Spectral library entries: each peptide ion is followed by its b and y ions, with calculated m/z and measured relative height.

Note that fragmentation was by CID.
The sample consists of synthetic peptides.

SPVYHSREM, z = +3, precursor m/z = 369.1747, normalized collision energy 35
1. 461.216 : 100 [y7++]
2. 509.742 : 87 [y8++]
3. 411.682 : 15 [y6++]
4. 185.092 : 11 [b2]
5. 330.150 : 9 [y5++]
6. 522.234 : 8 [y4]
7. 292.645 : 7 [b5++]
8. 478.733 : 3 [b8++]
9. 279.101 : 3 [y2]
10. 284.160 : 2 [b3]
11. 659.293 : 2 [y5]
12. 435.202 : 2 [y3]
13. 447.224 : 1 [b4]
14. 822.356 : 1 [y6]
15. 261.621 : 1 [y4++]
16. 336.161 : 1 [b6++]
17. 150.058 : 1 [y1]
18. 414.212 : 1 [b7++]
19. 584.283 : 1 [b5]
20. 218.105 : 1 [y3++]

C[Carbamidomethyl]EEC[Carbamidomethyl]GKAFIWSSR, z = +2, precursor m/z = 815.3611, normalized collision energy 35
1. 866.452 : 100 [y7]
2. 535.262 : 95 [y4]
3. 795.415 : 94 [y6]
4. 648.346 : 75 [y5]
5. 670.824 : 73 [y11++]
6. 1051.568 : 49 [y9]
7. 1095.460 : 39 [b9]
8. 606.303 : 39 [y10++]
9. 735.346 : 35 [y12++]
10. 1211.599 : 32 [y10]
11. 982.376 : 26 [b8]
12. 1455.603 : 24 [b12]
13. 419.123 : 23 [b3]
14. 579.154 : 22 [b4]
15. 764.270 : 22 [b6]
16. 636.175 : 20 [b5]
17. 994.547 : 20 [y8]
18. 290.081 : 19 [b2]
19. 641.273 : 16 [b10++]
20. 835.307 : 15 [b7]
21. 728.305 : 14 [b12++]
22. 349.183 : 13 [y3]
23. 1340.642 : 13 [y11]
24. 1281.539 : 10 [b10]
25. 526.288 : 10 [y9++]
26. 398.211 : 7 [y6++]
27. 418.157 : 5 [b7++]
28. 262.151 : 4 [y2]
29. 1368.571 : 3 [b11]

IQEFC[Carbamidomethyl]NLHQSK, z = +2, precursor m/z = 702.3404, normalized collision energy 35
1. 1162.531 : 100 [y9]
2. 1033.488 : 62 [y8]
3. 886.420 : 48 [y7]
4. 499.262 : 43 [y4]
5. 1042.477 : 37 [b8]
6. 645.798 : 36 [y10++]
7. 581.769 : 33 [y9++]
8. 1170.536 : 27 [b9]
9. 242.150 : 23 [b2]
10. 726.389 : 21 [y6]
11. 371.193 : 18 [b3]
12. 362.203 : 15 [y3]
13. 612.346 : 15 [y5]
14. 905.419 : 14 [b7]
15. 1257.568 : 13 [b10]
16. 518.261 : 8 [b4]
17. 234.145 : 7 [y2]
18. 517.248 : 6 [y8++]
19. 629.288 : 6 [b10++]
20. 678.292 : 5 [b5]
21. 792.334 : 4 [b6]
22. 443.714 : 2 [y7++]
23. 585.772 : 1 [b9++]
24. 521.742 : 1 [b8++]
25. 1290.590 : 1 [y10]

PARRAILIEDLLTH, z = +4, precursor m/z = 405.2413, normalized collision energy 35
1. 568.333 : 100 [b10++]
2. 569.329 : 76 [y10++]
3. 370.208 : 72 [y3]
4. 379.224 : 39 [b10+++]
5. 340.882 : 36 [b9+++]
6. 510.819 : 28 [b9++]
7. 416.919 : 27 [b11+++]
8. 624.875 : 26 [b11++]
9. 446.298 : 24 [b8++]
10. 257.124 : 23 [y2]
11. 598.320 : 14 [y5]
12. 389.756 : 11 [b7++]
13. 454.614 : 9 [b12+++]
14. 299.663 : 8 [y5++]
15. 242.150 : 8 [y4++]
16. 483.293 : 8 [y4]
17. 185.608 : 4 [y3++]
18. 156.077 : 4 [y1]
19. 297.868 : 3 [b8+++]
20. 483.956 : 3 [y12+++]
21. 364.185 : 3 [y6++]
22. 507.635 : 1 [y13+++]
23. 488.296 : 1 [b13+++]
24. 260.173 : 1 [b7+++]
25. 727.362 : 1 [y6]
26. 333.214 : 1 [b6++]
27. 533.811 : 1 [y9++]
28. 325.198 : 1 [b3]
29. 477.269 : 1 [y8++]
30. 681.417 : 1 [b12++]
31. 129.066 : 1 [y2++]
32. 169.097 : 1 [b2]
33. 241.153 : 1 [b4++]

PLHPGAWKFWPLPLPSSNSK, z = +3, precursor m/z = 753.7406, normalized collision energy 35
1. 956.509 : 100 [y17++]
2. 956.517 : 100 [b17++]
3. 820.959 : 49 [b14++]
4. 829.441 : 49 [y8]
5. 610.822 : 31 [b10++]
6. 1039.578 : 30 [y10]
7. 715.890 : 27 [b12++]
8. 619.305 : 16 [y6]
9. 686.867 : 15 [y12++]
10. 348.188 : 13 [y3]
11. 348.203 : 13 [b3]
12. 1220.636 : 8 [b10]
13. 613.332 : 7 [y11++]
14. 732.389 : 7 [y7]
15. 659.348 : 6 [b11++]
16. 907.983 : 5 [y16++]
17. 415.224 : 5 [y8++]
18. 942.525 : 5 [y9]
19. 887.489 : 5 [b8]
20. 520.293 : 4 [y10++]
21. 1225.658 : 4 [y11]
22. 843.954 : 4 [y14++]
23. 1025.039 : 3 [y18++]
24. 759.394 : 3 [b7]
25. 1034.557 : 3 [b9]
26. 573.314 : 3 [b6]
27. 1013.539 : 2 [b18++]
28. 869.485 : 2 [b15++]
29. 879.472 : 2 [y15++]
30. 517.782 : 2 [b9++]
31. 1057.055 : 2 [b19++]
32. 1081.581 : 1 [y19++]
33. 435.220 : 1 [y4]
34. 764.417 : 1 [b13++]
35. 522.252 : 1 [y5]
36. 502.277 : 1 [b5]
37. 471.766 : 1 [y9++]
38. 1372.726 : 1 [y12]
39. 261.630 : 1 [y5++]
40. 1430.773 : 1 [b12]
41. 445.256 : 1 [b4]
42. 444.248 : 1 [b8++]
43. 1500.821 : 1 [y13]
44. 366.698 : 1 [y7++]
45. 234.145 : 1 [y2]
46. 287.161 : 1 [b6++]
47. 1317.689 : 1 [b11]
48. 223.132 : 1 [b4++]
49. 380.200 : 1 [b7++]
50. 310.156 : 1 [y6++]
51. 1640.910 : 1 [b14]

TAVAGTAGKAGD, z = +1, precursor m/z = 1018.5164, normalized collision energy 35
1. 828.457 : 100 [b10]
2. 885.479 : 27 [b11]
3. 747.363 : 25 [y9]
4. 757.420 : 25 [b9]
5. 676.326 : 25 [y8]
6. 447.220 : 13 [y5]
7. 846.432 : 12 [y10]
8. 518.257 : 7 [y6]
9. 572.304 : 6 [b7]
10. 619.305 : 5 [y7]
11. 629.325 : 5 [b8]
12. 390.198 : 4 [y4]
13. 343.198 : 2 [b4]
14. 501.267 : 2 [b6]
15. 400.219 : 1 [b5]
16. 917.469 : 1 [y11]

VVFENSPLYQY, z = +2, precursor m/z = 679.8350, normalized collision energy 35
1. 589.298 : 100 [b5]
2. 886.467 : 28 [b8]
3. 1049.530 : 28 [b9]
4. 1177.589 : 20 [b10]
5. 310.140 : 15 [y2]
6. 473.203 : 15 [y3]
7. 770.372 : 11 [y6]
8. 475.255 : 8 [b4]
9. 1160.526 : 8 [y9]
10. 1013.457 : 7 [y8]
11. 346.213 : 3 [b3]
12. 884.415 : 3 [y7]
13. 586.287 : 1 [y4]
14. 199.144 : 1 [b2]
15. 773.383 : 1 [b7]
16. 683.340 : 1 [y5]

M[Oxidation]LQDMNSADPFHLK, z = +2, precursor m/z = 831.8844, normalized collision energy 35
1. 641.377 : 100 [y5]
2. 1022.392 : 36 [b9]
3. 1028.516 : 30 [y9]
4. 756.404 : 23 [y6]
5. 914.473 : 21 [y8]
6. 1159.556 : 21 [y10]
7. 1274.583 : 19 [y11]
8. 701.825 : 16 [y12++]
9. 702.290 : 16 [b12++]
10. 635.253 : 14 [b5]
11. 1402.642 : 14 [y12]
12. 749.296 : 13 [b6]
13. 1403.572 : 13 [b12]
14. 504.212 : 12 [b4]
15. 758.367 : 11 [y13++]
16. 758.832 : 11 [b13++]
17. 397.256 : 11 [y3]
18. 389.185 : 10 [b3]
19. 544.324 : 5 [y4]
20. 1266.513 : 5 [b11]
21. 1516.656 : 5 [b13]
22. 261.127 : 5 [b2]
23. 907.365 : 4 [b8]
24. 580.282 : 3 [y10++]
25. 260.197 : 3 [y2]
26. 1515.726 : 2 [y13]
27. 414.224 : 1 [y7++]
28. 836.328 : 1 [b7]

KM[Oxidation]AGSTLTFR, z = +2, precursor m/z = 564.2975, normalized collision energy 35
1. 999.493 : 100 [y9]
2. 852.457 : 83 [y8]
3. 781.420 : 45 [y7]
4. 500.250 : 42 [y9++]
5. 536.319 : 32 [y4]
6. 491.228 : 15 [b5]
7. 724.399 : 15 [y6]
8. 423.235 : 14 [y3]
9. 637.367 : 13 [y5]
10. 276.138 : 11 [b2]
11. 953.476 : 8 [b9]
12. 477.242 : 6 [b9++]
13. 175.119 : 5 [y1]
14. 322.187 : 5 [y2]
15. 347.175 : 5 [b3]
16. 806.408 : 5 [b8]
17. 705.360 : 5 [b7]
18. 403.707 : 3 [b8++]
19. 296.642 : 3 [b6++]
20. 404.196 : 3 [b4]
21. 246.118 : 3 [b5++]
22. 592.276 : 2 [b6]
23. 319.187 : 2 [y5++]
24. 353.184 : 1 [b7++]
25. 391.214 : 1 [y7++]

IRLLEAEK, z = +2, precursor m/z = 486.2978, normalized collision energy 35
1. 825.483 : 100 [b7]
2. 625.403 : 65 [b5]
3. 347.193 : 41 [y3]
4. 696.440 : 41 [b6]
5. 702.403 : 12 [y6]
6. 496.361 : 11 [b4]
7. 147.113 : 10 [y1]
8. 270.192 : 6 [b2]
9. 276.155 : 5 [y2]
10. 429.756 : 4 [y7++]
11. 589.319 : 3 [y5]
12. 383.277 : 3 [b3]
13. 413.245 : 1 [b7++]
14. 858.504 : 1 [y7]
15. 313.205 : 1 [b5++]
16. 351.705 : 1 [y6++]
17. 295.163 : 1 [y5++]
18. 238.621 : 1 [y4++]